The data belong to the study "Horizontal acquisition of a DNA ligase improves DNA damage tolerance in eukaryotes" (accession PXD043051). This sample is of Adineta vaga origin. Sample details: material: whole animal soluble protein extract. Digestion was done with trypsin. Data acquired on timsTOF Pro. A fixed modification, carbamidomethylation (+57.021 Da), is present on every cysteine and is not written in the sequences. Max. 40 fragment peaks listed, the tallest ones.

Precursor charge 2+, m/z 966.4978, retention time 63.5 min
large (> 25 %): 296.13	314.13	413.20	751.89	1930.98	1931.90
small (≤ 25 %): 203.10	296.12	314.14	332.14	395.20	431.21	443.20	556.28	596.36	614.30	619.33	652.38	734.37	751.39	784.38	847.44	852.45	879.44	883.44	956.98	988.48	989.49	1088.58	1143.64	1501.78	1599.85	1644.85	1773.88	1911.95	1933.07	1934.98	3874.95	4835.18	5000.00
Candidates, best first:
- (ac)-STTVPSTQQIEVEETIK, probability 90%
Modified residues: acetylation on the N-terminus | Formula: C82H138N20O33 | Monoisotopic mass: 1930.9735 Da | Mass error: +3.9 ppm | Intensity explained: 34% | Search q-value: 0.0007 | Observed mass: 1930.981 Da
Peak annotations: [(413.20, "b4-H2O"), (314.13, "b3-H2O"), (751.89, "y13++ 13C"), (1501.78, "y13"), (751.39, "y13++"), (847.44, "y7"), (332.14, "b3"), (619.33, "y5"), (431.21, "b4"), (203.10, "a2"), (1088.58, "y9")]